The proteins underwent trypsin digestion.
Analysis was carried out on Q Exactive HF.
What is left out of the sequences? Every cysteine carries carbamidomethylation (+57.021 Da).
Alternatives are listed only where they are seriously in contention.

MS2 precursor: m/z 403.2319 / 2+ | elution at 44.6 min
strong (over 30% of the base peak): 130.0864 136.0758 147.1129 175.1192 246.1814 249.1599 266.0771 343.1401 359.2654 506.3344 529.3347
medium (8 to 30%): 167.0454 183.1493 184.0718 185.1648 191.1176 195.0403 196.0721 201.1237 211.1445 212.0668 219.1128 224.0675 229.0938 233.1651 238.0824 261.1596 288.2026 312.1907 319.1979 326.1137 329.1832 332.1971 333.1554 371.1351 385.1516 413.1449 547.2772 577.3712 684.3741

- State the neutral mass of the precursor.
  804.449 Da, i.e. (m/z − 1.00728) × 2.

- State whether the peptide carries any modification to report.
  No.

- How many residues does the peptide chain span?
  A total of 7 residues.

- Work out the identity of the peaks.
  130.0864: y1-NH3
147.1129: y1
212.0668: b2-NH3
229.0938: b2
246.1814: y2
332.1971: int(AFL)
333.1554: int(NAF)
359.2654: y3
506.3344: y4
577.3712: y5

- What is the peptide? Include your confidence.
  NNAFLVK, probability 99%